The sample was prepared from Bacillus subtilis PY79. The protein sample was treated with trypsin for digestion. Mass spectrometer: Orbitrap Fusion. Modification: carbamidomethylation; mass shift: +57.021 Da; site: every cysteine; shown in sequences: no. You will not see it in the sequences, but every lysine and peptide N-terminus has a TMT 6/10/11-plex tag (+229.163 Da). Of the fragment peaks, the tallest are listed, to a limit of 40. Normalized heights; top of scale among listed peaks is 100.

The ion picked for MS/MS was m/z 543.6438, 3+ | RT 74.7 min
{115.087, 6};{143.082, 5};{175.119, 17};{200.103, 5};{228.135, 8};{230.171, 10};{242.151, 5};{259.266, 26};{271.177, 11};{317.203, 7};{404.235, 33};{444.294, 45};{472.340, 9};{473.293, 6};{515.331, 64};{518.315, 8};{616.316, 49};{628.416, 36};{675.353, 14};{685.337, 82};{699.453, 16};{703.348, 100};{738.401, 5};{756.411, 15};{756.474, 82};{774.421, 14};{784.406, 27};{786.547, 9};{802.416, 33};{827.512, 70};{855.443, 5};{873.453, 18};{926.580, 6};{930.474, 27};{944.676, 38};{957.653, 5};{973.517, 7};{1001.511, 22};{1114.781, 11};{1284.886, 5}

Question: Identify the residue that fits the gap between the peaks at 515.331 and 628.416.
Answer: A residue mass of 113.084, that of leucine or isoleucine (L/I), matches the observed gap of 113.085.

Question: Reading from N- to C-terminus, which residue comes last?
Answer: Arginine, written R.

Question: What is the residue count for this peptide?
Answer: Number of residues: 15.

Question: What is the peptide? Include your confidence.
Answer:
1. SSPN[+0.9840]SVAGALAGVLR (98%)

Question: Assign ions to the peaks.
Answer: 175.119 is y1; 444.294 is y4; 515.331 is y5; 628.416 is y6; 699.453 is y7; 756.474 is y8; 827.512 is y9; 926.580 is y10; 317.203 is b1; 404.235 is b2; 616.316 is b4; 703.348 is b5; 802.416 is b6; 873.453 is b7; 930.474 is b8; 1001.511 is b9; 271.177 is y2-17; 685.337 is b5-18; 784.406 is b6-18; 855.443 is b7-18; 473.293 is a3; 675.353 is a5; 774.421 is a6; 973.517 is a9; 200.103 is int. AGA; 228.135 is int. VAG; 242.151 is int. GAL; 230.171 is cleaved tag

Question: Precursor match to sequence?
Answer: 0.0 ppm, based on a calculated m/z of 543.6438.

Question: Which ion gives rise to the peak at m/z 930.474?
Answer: The peak at m/z 930.474 comes from b8, that is, the first 8 residues (SSPNSVAG), charge 1+.

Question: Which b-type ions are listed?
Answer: b1, b2, b4, b5, b6, b7, b8 and b9.